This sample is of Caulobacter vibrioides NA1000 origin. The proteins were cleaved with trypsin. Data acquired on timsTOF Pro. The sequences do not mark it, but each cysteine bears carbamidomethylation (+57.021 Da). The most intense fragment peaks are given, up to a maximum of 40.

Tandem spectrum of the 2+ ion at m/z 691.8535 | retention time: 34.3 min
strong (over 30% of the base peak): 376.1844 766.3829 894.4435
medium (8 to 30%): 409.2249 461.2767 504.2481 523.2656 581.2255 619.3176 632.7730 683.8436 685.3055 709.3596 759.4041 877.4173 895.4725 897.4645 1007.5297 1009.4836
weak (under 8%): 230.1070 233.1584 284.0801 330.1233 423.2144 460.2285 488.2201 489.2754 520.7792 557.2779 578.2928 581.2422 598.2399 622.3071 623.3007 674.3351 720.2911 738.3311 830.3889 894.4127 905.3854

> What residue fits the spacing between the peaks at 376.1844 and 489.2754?
The gap equals 113.0910 and corresponds to leucine or isoleucine (L/I), which has a residue mass of 113.0841.

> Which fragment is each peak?
409.2249 = y3 +YAR, 523.2656 = y4 +N, 709.3596 = y6 +SV, 766.3829 = y7 +G, 894.4435 = y8 +Q, 1007.5297 = y9 +I, 376.1844 = b3 +IDF, 489.2754 = b4 +I, 877.4173 = y8-NH3, 461.2767 = a4, 504.2481 = int DFIQ

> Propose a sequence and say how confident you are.
#1 IDFIQGSVNYAR (near certain, 99%)

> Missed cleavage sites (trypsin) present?
Missed sites: 0.